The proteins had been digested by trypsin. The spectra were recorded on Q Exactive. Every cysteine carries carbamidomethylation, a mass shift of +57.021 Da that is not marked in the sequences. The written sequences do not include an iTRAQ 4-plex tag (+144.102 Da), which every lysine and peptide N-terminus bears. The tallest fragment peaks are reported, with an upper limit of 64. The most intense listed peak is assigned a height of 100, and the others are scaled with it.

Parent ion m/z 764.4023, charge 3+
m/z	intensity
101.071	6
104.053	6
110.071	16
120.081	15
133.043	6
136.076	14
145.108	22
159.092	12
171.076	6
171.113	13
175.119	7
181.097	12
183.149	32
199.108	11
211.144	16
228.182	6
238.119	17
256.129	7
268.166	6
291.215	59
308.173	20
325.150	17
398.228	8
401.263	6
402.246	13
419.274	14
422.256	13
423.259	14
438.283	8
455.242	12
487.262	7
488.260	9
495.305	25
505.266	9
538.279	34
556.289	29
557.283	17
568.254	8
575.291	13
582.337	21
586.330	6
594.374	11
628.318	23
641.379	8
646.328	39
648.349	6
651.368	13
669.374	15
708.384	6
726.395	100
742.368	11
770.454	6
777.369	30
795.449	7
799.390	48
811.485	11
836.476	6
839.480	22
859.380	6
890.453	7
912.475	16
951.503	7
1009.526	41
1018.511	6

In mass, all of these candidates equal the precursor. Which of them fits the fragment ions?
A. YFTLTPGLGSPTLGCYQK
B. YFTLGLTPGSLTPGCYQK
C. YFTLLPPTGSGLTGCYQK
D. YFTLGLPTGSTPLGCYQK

Candidate D, YFTLGLPTGSTPLGCYQK.

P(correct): 0.99
Labelled peaks: 101.071: imm Q, 120.081: imm F, 133.043: imm C(cam), 136.076: imm Y, 145.108: tag ion, 171.113: int(LG), 181.097: int(PT-H2O), 183.149: int(LP-CO), 199.108: int(PT), 211.144: int(LP), 238.119: int(PTG-H2O), 256.129: int(PTG), 268.166: int(GLP), 291.215: y1, 308.173: b1, 401.263: y2-H2O, 402.246: y2-NH3, 419.274: y2, 455.242: b2, 505.266: y7^2+, 538.279: b3-H2O, 556.289: b3, 582.337: y3, 641.379: a4, 651.368: b4-H2O, 669.374: b4, 708.384: b5-H2O, 726.395: b5, 742.368: y4, 799.390: y5, 811.485: a6, 839.480: b6, 912.475: y6, 1009.526: y7